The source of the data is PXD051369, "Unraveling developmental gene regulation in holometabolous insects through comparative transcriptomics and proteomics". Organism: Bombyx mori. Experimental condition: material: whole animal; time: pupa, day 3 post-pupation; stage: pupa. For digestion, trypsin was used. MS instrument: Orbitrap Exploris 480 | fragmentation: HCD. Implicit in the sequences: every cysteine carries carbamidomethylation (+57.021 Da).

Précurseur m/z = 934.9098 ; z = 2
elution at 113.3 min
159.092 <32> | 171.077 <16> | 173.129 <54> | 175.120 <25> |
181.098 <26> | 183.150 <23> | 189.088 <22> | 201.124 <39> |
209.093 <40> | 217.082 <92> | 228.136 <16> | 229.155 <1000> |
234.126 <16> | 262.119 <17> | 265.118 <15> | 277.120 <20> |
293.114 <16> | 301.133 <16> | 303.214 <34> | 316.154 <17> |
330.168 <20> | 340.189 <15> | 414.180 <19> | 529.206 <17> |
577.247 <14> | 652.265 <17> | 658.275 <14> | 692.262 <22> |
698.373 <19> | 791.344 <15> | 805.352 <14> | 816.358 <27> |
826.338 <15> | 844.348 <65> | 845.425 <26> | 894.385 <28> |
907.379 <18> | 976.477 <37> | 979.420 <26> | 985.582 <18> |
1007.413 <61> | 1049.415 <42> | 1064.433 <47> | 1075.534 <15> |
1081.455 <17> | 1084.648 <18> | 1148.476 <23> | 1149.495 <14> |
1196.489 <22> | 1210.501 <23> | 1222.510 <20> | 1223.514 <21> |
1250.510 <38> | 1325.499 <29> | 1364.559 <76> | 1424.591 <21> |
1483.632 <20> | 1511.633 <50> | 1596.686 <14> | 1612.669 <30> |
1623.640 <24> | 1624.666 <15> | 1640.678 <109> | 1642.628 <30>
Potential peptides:
1. TDVN(deam)FEHYGWNFEPL 95%
PTMs: deamidation on N4
Formula: C88H113N19O27
Calculated monoisotopic mass: 1867.8053 Da
Mass error: -0.2 ppm
Share of listed intensity explained: 67%
Bonds covered: 9 of 14
Protein: 30K protein 24 (101735775, H9B457)
Position in protein: 230-244
Taxon: Bombyx mori
Order not shown by the fragments: T1-D2, N4-H7, P14-L15
Peak assignments:
159.092 → W immonium
189.088 → a2
217.082 → b2
229.155 → y2
234.126 → NF-28 internal
262.119 → NF internal
277.120 → FE internal
316.154 → b3
340.189 → y3-18
414.180 → FEH internal
529.206 → N(deam)FEH internal
816.358 → a7
826.338 → b7-18
844.348 → b7
979.420 → a8
1007.413 → b8
1064.433 → b9
1250.510 → b10
1364.559 → b11
1483.632 → a12
1511.633 → b12
1612.669 → a13
1623.640 → b13-17
1640.678 → b13